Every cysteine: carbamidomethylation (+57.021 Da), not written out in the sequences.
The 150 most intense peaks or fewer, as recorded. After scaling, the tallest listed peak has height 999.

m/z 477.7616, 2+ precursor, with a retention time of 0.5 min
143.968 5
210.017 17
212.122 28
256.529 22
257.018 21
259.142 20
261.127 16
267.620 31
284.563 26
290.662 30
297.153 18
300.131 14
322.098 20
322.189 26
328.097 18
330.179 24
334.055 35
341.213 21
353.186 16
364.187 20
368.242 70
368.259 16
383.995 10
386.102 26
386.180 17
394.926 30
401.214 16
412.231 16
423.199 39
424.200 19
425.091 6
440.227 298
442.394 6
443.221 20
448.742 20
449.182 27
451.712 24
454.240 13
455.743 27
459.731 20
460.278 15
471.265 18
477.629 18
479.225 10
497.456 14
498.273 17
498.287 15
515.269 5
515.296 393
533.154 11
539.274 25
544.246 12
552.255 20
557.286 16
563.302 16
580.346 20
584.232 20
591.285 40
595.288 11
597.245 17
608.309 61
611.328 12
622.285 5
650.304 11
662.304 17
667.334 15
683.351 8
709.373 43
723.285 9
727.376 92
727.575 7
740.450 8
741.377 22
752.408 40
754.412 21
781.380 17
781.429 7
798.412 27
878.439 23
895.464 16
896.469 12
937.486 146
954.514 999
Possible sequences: {"RAPDPATAR": "99%"}
Modifications: none
Elemental formula: C39H67N15O13
Calculated mass: 953.5043 Da
Cleavages seen: 5 of 8
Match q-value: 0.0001
Species: Brucella abortus
Order not shown by the fragments: P3-D4, P5-A6, A8-R9
Peak annotations:
330.179  y3-NH3
364.187  y7²⁺
401.214  y4-NH3
412.231  a4
423.199  b4-NH3
424.200  b4-NH3 iso1
440.227  b4
498.273  y5-NH3
515.296  y5
591.285  b6-NH3
608.309  b6
709.373  b7
727.376  y7
781.380  y8-NH3
798.412  y8
954.514  p

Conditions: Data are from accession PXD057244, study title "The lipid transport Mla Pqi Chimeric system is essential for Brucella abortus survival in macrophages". This sample is of Brucella abortus origin. Sample conditions: material: cell lysate; extract: Strep-tag affinity pull-down of MpcA (MagStrep XT beads). Protease used: trypsin. Instrument for these spectra: timsTOF Pro.